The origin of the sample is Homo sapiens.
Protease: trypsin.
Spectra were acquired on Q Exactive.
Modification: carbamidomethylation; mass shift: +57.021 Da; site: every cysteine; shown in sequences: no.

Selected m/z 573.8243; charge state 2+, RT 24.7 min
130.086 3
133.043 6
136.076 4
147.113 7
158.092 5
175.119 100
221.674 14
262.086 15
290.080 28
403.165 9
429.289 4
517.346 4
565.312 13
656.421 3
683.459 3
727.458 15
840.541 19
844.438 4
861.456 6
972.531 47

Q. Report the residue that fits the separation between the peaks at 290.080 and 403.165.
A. The gap is 113.085, which matches leucine or isoleucine (L/I), residue mass 113.084.

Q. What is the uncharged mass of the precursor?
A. The value is 1145.634 Da, the product of (m/z − 1.00728) and 2.

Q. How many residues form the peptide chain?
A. 9 residues.

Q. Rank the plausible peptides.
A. {"CELARTLKR": 0.98}

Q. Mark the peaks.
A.
mz,ion
133.043,a1
158.092,y1-NH3
175.119,y1
262.086,a2
290.080,b2
403.165,b3
429.289,y7(2+)
517.346,y4
565.312,precursor-NH3(2+)
656.421,y5-NH3
727.458,y6-NH3
840.541,y7-NH3
844.438,b7
972.531,b8

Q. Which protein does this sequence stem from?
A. Lysozyme C (LYZ, P61626), residues 24 to 32.

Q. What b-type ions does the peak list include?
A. b2, b3, b7 and b8.

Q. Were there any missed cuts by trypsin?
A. missed=2; after R5 and K8.